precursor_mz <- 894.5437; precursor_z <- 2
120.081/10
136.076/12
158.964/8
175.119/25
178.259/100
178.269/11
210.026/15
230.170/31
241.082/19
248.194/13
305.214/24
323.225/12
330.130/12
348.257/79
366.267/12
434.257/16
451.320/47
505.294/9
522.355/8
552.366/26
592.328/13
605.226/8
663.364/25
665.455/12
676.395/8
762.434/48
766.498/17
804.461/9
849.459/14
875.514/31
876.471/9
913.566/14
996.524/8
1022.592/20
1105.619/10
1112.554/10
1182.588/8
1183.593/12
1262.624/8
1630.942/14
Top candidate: [TMTpro]-EASAVLFTITK[TMTpro], confident
Precursor mass error: +2.2 ppm; Bond coverage: 10 of 10; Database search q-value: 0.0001; Protein's organism: Mus musculus; Stretches of unproven order: none
Assigned peaks: 451.320 -> y1, 552.366 -> y2, 665.455 -> y3, 766.498 -> y4, 913.566 -> y5, 434.257 -> b1, 505.294 -> b2, 592.328 -> b3, 663.364 -> b4, 762.434 -> b5, 875.514 -> b6, 1022.592 -> b7, 1105.619 -> b8-H2O, 120.081 -> immonium F, 305.214 -> tag ion

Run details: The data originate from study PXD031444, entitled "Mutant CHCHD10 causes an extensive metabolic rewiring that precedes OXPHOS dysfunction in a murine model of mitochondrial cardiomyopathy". Material from Mus musculus was analysed. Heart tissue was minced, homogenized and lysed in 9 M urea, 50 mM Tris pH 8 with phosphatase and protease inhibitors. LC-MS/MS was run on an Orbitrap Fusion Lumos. Recorded for this sample: material: heart. Protease: trypsin. The spectra come from Orbitrap Fusion Lumos, and fragmentation was by HCD.